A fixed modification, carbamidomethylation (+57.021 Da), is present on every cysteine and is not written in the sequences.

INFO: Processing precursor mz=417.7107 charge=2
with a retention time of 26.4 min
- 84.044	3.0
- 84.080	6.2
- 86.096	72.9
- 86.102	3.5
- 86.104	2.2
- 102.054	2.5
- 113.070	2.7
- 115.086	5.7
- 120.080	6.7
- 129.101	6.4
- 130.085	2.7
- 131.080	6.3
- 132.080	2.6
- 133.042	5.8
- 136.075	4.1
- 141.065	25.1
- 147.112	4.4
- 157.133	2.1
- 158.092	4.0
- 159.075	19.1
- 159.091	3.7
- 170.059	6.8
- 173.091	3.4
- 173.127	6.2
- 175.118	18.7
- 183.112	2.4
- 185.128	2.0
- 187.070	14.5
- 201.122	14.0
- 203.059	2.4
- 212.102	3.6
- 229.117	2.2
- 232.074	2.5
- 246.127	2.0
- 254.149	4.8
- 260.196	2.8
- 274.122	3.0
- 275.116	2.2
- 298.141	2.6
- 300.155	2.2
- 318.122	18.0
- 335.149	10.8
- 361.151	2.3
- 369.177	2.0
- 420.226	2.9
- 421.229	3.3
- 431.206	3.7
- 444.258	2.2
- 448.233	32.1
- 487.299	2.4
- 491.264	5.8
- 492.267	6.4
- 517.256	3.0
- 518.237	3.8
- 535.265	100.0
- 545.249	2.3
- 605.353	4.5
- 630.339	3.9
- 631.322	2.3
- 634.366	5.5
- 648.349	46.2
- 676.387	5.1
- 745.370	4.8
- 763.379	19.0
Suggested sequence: ADLSLCR
Match confidence: very high, 99%
PTMs: only the fixed ones
Formula: C33H59N11O12S
Bonds covered: 6 of 6
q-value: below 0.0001
Protein's organism: Toxoplasma gondii
Precursor neutral mass: 833.407 Da
Fragment matches:
m/z 535.27: y4
m/z 86.10: imm. L/I
m/z 648.35: y5
m/z 448.23: y3
m/z 159.08: a2
m/z 763.38: y6
m/z 175.12: y1
m/z 318.12: y2-NH3
m/z 187.07: b2
m/z 201.12: internal LS
m/z 335.15: y2
m/z 173.13: internal LS-CO
m/z 133.04: imm. C(cam)
m/z 745.37: y6-H2O
m/z 158.09: y1-NH3
m/z 630.34: y5-H2O
m/z 518.24: y4-NH3
m/z 431.21: y3-NH3
m/z 517.26: y4-H2O
m/z 274.12: internal LC
m/z 183.11: internal LS-H2O
m/z 361.15: internal SLC
m/z 631.32: y5-NH3
m/z 229.12: internal DL
m/z 300.16: b3
m/z 369.18: b4-H2O
m/z 246.13: internal LC-CO

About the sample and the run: organism=Toxoplasma gondii ME49. Digest: trypsin. Source instrument: Orbitrap Eclipse.